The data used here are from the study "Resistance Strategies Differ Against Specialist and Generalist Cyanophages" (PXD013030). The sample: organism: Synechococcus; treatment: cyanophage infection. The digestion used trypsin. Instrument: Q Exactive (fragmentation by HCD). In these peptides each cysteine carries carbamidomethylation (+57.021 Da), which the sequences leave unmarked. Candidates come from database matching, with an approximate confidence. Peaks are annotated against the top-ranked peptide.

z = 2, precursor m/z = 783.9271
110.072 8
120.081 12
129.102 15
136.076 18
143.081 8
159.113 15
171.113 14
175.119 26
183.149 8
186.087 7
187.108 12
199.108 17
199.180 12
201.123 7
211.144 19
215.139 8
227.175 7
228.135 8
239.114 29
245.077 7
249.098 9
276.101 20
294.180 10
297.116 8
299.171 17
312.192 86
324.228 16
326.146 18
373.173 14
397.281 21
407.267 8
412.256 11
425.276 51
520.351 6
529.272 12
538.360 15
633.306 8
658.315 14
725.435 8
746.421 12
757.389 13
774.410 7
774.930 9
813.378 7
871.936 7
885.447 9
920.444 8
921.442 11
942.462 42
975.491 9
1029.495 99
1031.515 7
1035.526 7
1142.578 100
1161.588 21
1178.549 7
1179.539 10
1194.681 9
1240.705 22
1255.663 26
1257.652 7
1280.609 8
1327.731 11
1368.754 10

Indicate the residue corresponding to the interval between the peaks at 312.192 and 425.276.
The match is leucine or isoleucine (L/I): gap 113.084, residue mass 113.084.

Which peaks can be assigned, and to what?
| m/z | ion |
|---|---|
| 373.173 | y3 +PQE |
| 529.272 | y4 +R |
| 658.315 | y5 +E |
| 757.389 | y6 +V |
| 885.447 | y7 +Q |
| 942.462 | y8 +G |
| 1029.495 | y9 +S |
| 1142.578 | y10 +I |
| 1255.663 | y11 +I |
| 1368.754 | y12 +L |
| 199.108 | b2 +TP |
| 312.192 | b3 +L |
| 425.276 | b4 +I |
| 538.360 | b5 +I |
| 1194.681 | b11 |
| 294.180 | b3-H2O |
| 407.267 | b4-H2O |
| 520.351 | b5-H2O |
| 171.113 | a2 |
| 397.281 | a4 |
| 774.930 | parent-H2O^2 |
| 183.149 | internal PL-CO |
| 186.087 | internal GQ |
| 199.180 | internal LI-CO |
| 201.123 | internal IS |
| 211.144 | internal PL |
| 227.175 | internal LI |
| 228.135 | internal QV |
| 324.228 | internal PLI |

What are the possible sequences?
TPLIISGQVERPQE (prob. 99%)

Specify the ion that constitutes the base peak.
m/z 1142.578 corresponds to y10, i.e. the last 10 residues (ISGQVERPQE), charge 1+.

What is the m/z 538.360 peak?
The m/z 538.360 peak is b5, meaning the first 5 residues (TPLII), charge 1+.

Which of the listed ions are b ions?
b2, b3, b4, b5 and b11.